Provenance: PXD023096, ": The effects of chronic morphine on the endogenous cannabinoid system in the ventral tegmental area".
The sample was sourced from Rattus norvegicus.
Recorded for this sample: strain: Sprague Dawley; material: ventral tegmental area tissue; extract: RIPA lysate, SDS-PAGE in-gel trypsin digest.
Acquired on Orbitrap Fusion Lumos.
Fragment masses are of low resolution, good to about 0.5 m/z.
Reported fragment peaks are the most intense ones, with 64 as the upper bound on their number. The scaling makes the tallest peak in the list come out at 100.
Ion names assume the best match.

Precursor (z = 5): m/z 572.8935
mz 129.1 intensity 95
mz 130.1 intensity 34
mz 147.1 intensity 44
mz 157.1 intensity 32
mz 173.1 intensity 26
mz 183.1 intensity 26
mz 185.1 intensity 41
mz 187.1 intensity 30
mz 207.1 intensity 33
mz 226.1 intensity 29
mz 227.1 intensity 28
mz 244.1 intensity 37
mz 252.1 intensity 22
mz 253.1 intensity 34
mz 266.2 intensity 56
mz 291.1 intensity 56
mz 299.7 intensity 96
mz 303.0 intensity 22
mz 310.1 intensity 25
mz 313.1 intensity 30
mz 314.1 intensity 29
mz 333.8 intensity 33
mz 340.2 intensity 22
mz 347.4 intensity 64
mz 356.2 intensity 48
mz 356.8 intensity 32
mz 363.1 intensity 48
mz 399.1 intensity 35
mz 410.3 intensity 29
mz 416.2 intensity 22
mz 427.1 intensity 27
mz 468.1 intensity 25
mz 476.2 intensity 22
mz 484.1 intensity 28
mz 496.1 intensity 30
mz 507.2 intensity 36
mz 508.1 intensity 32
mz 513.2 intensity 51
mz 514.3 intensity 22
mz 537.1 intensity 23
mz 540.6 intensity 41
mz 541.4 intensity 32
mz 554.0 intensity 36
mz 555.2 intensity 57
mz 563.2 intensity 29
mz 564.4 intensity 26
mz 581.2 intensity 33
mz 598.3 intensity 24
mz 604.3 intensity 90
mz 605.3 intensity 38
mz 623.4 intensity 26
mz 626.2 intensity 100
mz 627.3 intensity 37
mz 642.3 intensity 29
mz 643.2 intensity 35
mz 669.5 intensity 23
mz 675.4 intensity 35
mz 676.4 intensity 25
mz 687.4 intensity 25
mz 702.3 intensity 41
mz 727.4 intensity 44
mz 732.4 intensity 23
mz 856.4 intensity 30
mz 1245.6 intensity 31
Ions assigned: y1-18 at 129.1, y1 at 147.1, y2-18 at 226.1, y2 at 244.1, y3-98 at 313.1, b3 at 399.1, y4-98 or y8-98(2+) at 410.3, b4-17 at 496.1, y5-98 at 507.2, y4 at 508.1, b4 at 513.2, b4 iso1 at 514.3, y14(3+) at 537.1, a5 at 598.3, y6-98 at 604.3, y12-98(2+) at 623.4, b5 at 626.2, b5 iso1 at 627.3, y13-98(2+) at 687.4, y6 at 702.3, y7-98 at 732.4
Peptide call: FNHNLLPSETVHKPELSSKPPPS[+79.9663]PK 0.99
Modifications: phosphorylation on S23
Share of listed intensity explained: 36%
Bonds covered: 8 of 24
Organism: Rattus norvegicus